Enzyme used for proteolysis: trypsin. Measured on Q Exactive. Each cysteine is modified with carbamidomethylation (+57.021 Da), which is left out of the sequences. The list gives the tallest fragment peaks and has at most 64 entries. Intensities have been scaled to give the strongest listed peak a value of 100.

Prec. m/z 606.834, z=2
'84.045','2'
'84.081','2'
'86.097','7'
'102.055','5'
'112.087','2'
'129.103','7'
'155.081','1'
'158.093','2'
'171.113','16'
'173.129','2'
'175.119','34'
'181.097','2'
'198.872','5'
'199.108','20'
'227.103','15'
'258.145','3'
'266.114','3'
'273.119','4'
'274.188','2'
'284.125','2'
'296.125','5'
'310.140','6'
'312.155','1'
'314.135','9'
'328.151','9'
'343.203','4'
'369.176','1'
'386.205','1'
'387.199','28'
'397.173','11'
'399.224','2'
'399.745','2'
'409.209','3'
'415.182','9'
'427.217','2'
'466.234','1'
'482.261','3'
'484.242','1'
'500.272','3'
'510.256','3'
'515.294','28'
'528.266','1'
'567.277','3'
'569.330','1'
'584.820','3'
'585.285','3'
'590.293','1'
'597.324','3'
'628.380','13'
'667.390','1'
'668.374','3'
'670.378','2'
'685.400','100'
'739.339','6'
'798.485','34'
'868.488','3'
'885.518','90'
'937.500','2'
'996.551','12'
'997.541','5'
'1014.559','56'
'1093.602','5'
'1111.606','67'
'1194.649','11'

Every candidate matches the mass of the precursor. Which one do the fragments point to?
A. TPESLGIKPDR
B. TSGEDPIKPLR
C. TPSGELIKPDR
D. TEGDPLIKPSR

TPESLGIKPDR, labeled A.

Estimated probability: 99%
Peaks accounted for: 175.119 [y1]; 387.199 [y3]; 515.294 [y4]; 628.380 [y5]; 685.400 [y6]; 343.203 [y6(2+)]; 798.485 [y7]; 399.745 [y7(2+)]; 885.518 [y8]; 1014.559 [y9]; 1111.606 [y10]; 199.108 [b2]; 328.151 [b3]; 415.182 [b4]; 528.266 [b5]; 585.285 [b6]; 158.093 [y1-NH3]; 273.119 [y2-NH3]; 667.390 [y6-H2O]; 668.374 [y6-NH3]; 868.488 [y8-NH3]; 996.551 [y9-H2O]; 997.541 [y9-NH3]; 1093.602 [y10-H2O]; 181.097 [b2-H2O]; 310.140 [b3-H2O]; 397.173 [b4-H2O]; 510.256 [b5-H2O]; 567.277 [b6-H2O]; 171.113 [a2]; 500.272 [a5]; 227.103 [internal PE]; 258.145 [internal SLG]; 296.125 [internal PES-H2O]; 314.135 [internal PES]; 427.217 [internal PESL]; 484.242 [internal PESLG]; 597.324 [internal PESLGI]; 84.045 [imm(E-H2O)]; 84.081 [imm(K-NH3)]; 86.097 [imm(L/I)]; 102.055 [imm(E)]; 112.087 [imm(R-NH3)]